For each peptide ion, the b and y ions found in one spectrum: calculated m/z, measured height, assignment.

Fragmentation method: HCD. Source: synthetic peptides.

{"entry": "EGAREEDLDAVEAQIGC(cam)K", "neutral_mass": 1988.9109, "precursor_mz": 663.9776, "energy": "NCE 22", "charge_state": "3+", "x": [147.113,307.143,364.165,403.197,450.707,452.731,477.249,488.250,508.220,543.739,593.273,605.308,657.794,659.819,676.345,693.313,757.342,805.387,813.884,900.406,904.456,975.493,1015.433,1086.470,1185.538], "ab": [7,11,29,11,7,14,18,7,32,79,36,18,36,18,57,11,18,100,11,11,25,7,14,46,11], "label": ["y1","y2","y3","y7++","b8++","y8++","y4","y9++","b9++","b10++","b11++","y5","b12++","y12++","y6","b13++","b14++","y7","b15++","b8","y8","y9","b9","b10","b11"]}

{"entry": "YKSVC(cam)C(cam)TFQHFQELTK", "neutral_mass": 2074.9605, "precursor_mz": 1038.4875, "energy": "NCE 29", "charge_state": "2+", "x": [147.113,248.160,292.166,361.245,379.198,478.266,490.287,618.346,765.414,799.858,849.392,858.369,892.908,902.473,914.911,965.435,1174.502,1177.600,1278.648,1311.561,1438.678,1458.629,1598.709,1715.730,1784.809], "ab": [12,20,23,27,28,13,22,23,33,20,17,49,100,35,36,29,16,25,15,20,39,17,40,16,22], "label": ["y1","y2","b2","y3","b3","b4","y4","y5","y6","y12++","y13++","b13++","y14++","y7","b14++","b15++","b9","y9","y10","b10","y11","b11","y12","b13","y14"]}

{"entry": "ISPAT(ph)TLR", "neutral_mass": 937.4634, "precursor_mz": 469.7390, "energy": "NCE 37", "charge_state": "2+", "x": [175.119,201.123,288.203,369.681,389.251,413.197,570.265,738.355,825.387], "ab": [37,35,13,100,37,5,2,18,6], "label": ["y1","b2","y2","y6++","y3","y7++","y4","y6","y7"]}

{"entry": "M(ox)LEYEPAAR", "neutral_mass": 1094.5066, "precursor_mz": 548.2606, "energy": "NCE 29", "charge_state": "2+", "x": [175.119,207.627,246.156,261.127,317.193,390.169,414.246,543.289,553.233,682.275,706.352,835.394,948.479], "ab": [5,3,2,45,2,35,63,24,2,2,81,100,16], "label": ["y1","y4++","y2","b2","y3","b3","y4","y5","b4","b5","y6","y7","y8"]}

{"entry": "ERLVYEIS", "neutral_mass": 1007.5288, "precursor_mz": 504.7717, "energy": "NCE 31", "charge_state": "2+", "x": [106.050,219.134,286.151,399.235,498.303,661.367,790.409,903.493], "ab": [10,8,1,2,13,19,100,7], "label": ["y1","y2","b2","b3","b4","b5","b6","b7"]}

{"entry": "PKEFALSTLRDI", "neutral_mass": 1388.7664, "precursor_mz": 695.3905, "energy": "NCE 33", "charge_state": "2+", "x": [226.155,355.198,403.230,502.266,516.314,572.330,573.303,617.362,629.843,646.864,686.387,704.394,773.419,817.478,888.515,1035.583,1164.626,1292.721], "ab": [63,46,7,11,5,4,12,12,5,37,18,52,3,46,52,73,100,10], "label": ["b2","b3","y3","b4","y4","b10++","b5","y5","b11++","y11++","b6","y6","b7","y7","y8","y9","y10","y11"]}

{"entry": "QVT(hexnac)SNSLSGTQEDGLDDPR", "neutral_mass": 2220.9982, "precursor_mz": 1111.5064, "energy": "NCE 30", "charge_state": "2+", "x": [175.119,228.134,272.172,387.199,502.226,672.331,787.358,916.401,1044.459,1145.507,1202.528,1289.560,1402.645,1489.677,1603.719], "ab": [2,6,100,4,2,13,2,2,5,3,12,21,3,4,2], "label": ["y1","b2","y2","y3","y4","y6","y7","y8","y9","y10","y11","y12","y13","y14","y15"]}

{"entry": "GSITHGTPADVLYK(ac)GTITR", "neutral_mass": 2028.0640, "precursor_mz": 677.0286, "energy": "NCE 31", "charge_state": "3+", "x": [175.119,276.167,359.216,376.190,389.251,411.709,440.748,469.222,490.298,496.251,497.290,518.757,547.320,553.273,575.299,654.321,717.425,822.410,835.947,880.489,937.437,993.573,1036.506,1149.590,1312.653], "ab": [9,9,9,2,6,2,17,12,11,7,5,10,96,2,1,32,63,5,1,100,60,30,48,28,10], "label": ["y1","y2","y6++","b8++","y3","b9++","y7++","b10++","y4","b5","y8++","b11++","y5","b6","b12++","b7","y6","b9","y15++","y7","b10","y8","b11","b12","b13"]}

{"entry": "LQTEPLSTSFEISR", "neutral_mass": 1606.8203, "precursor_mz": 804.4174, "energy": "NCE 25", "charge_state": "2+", "x": [175.119,242.150,262.151,343.198,375.235,472.240,504.278,568.801,569.293,633.322,651.346,682.377,683.846,738.378,747.875,769.409,839.426,926.458,1039.542,1136.595,1265.637,1366.685], "ab": [1,46,4,13,2,19,2,23,6,2,3,3,3,6,3,2,8,14,4,100,13,47], "label": ["y1","b2","y2","b3","y3","b4","y4","y10++","b5","y11++","y5","b6","y12++","y6","y13++","b7","y7","y8","y9","y10","y11","y12"]}

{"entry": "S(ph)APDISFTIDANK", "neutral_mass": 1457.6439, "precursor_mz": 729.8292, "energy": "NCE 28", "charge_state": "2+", "x": [147.113,261.156,332.193,447.220,451.122,560.304,564.207,610.812,646.330,661.352,808.420,895.452,1008.536,1123.563,1220.616], "ab": [4,4,5,10,2,5,2,100,3,13,16,47,14,19,12], "label": ["y1","y2","y3","y4","b4","y5","b5","y11++","y12++","y6","y7","y8","y9","y10","y11"]}

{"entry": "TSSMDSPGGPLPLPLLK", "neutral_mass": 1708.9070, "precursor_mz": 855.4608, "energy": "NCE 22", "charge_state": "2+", "x": [147.113,189.087,260.197,276.119,373.281,407.159,470.334,522.186,551.355,583.418,594.871,609.218,652.385,680.471,706.271,717.905,761.421,763.293,804.937,820.314,890.607,947.629,1004.650,1030.451,1101.703,1127.504,1188.735,1240.588,1303.762,1434.802,1450.725,1521.834,1563.809], "ab": [13,2,8,6,1,5,58,23,12,2,11,34,2,39,4,8,25,4,2,10,19,8,9,19,100,1,24,26,15,2,4,2,8], "label": ["y1","b2","y2","b3","y3","b4","y4","b5","y11++","y5","y12++","b6","y13++","y6","b7","y14++","y15++","b8","y16++","b9","y8","y9","y10","b11","y11","b12","y12","b13","y13","y14","b15","y15","b16"]}

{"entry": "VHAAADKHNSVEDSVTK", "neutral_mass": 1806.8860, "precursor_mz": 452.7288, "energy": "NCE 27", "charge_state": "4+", "x": [147.113,217.634,237.135,248.160,275.148,283.140,308.172,315.495,344.505,347.229,372.516,377.528,379.209,415.214,415.717,420.542,434.261,450.246,453.556,458.885,472.738,477.235,487.895,500.914,516.255,524.594,549.288,558.270,565.273,565.789,570.280,622.318,630.310,678.330,679.831,687.823,693.368,715.350,731.339,750.868,777.399,780.874,786.387,864.431,978.474], "ab": [13,4,47,45,3,2,13,5,29,16,3,8,8,5,5,13,30,5,2,16,10,2,5,4,43,11,66,7,14,18,21,5,8,100,3,8,1,8,8,2,15,1,1,2,2], "label": ["y1","y4++","b2","y2","y5++","b6++","b3","b9+++","b10+++","y3","y10+++","b11+++","b4","y11+++","b8++","b12+++","y4","b5","y12+++","b13+++","b9++","y13+++","b14+++","y14+++","b10++","y15+++","y5","y10++","b6","b11++","y16+++","y11++","b12++","y6","y12++","b13++","b7","y13++","b14++","y14++","y7","b15++","y15++","y8","y9"]}

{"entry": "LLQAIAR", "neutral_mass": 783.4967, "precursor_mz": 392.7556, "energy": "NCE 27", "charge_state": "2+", "x": [175.119,227.175,246.156,279.672,336.214,355.234,359.240,426.271,430.277,558.336,671.420], "ab": [6,13,8,2,3,3,9,1,37,100,16], "label": ["y1","b2","y2","y5++","y6++","b3","y3","b4","y4","y5","y6"]}